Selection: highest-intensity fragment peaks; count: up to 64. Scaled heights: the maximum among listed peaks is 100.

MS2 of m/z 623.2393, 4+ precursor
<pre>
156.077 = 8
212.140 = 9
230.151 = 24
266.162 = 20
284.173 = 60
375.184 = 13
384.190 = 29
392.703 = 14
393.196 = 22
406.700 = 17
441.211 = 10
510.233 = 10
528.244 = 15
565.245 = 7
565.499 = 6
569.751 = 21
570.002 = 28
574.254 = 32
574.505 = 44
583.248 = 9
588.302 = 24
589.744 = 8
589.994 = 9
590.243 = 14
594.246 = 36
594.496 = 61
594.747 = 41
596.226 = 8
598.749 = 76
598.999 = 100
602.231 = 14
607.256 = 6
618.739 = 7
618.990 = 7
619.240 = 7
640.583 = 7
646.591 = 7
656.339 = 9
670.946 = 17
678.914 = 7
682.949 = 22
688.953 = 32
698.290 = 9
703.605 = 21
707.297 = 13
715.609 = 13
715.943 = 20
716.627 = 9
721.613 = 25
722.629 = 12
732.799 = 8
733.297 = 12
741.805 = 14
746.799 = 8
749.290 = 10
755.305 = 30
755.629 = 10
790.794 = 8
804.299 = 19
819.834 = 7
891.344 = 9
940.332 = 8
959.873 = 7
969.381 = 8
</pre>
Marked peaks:
ion	m/z
b_2-H2O	212.140
b_2	230.151
y_2-H2O	266.162
y_2	284.173
y_6-H2O++	384.190
y_6++	393.196
b_7++	406.700
b_8-H3PO4++	441.211
y_4-H2O	510.233
y_4	528.244
b_5	588.302
b_10++	590.243
y_10-H3PO4++	607.256
p-H2O++++	618.739
p-NH3++++	618.990
p-NH3++++ isotope	619.240
y_5	656.339
y_12-H3PO4++	707.297
y_13-H3PO4++	790.794
b_14-H3PO4++	804.299
Ranking:
- TKKDDSHS(ph)AEDS(ph)EDEKEDHK: 0.85
- TKKDDS(ph)HSAEDS(ph)EDEKEDHK: 0.15
Chemical formula: C92H146N28O49P2
Calculated monoisotopic mass: 2488.9269 Da
Mass error: +0.5 ppm
Measured neutral mass: 2488.928 Da
Order not shown by the fragments: T1-K2, K3-D5, S6-H7, S8-E10, D11-D14, E17-D18, H19-K20

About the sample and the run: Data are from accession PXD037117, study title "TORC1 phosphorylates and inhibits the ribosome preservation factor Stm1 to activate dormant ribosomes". The study covers Saccharomyces cerevisiae and Homo sapiens. Sample conditions: extract: phosphopeptides (Fe(III)-IMAC enrichment). Instrument of acquisition: Orbitrap Fusion Lumos.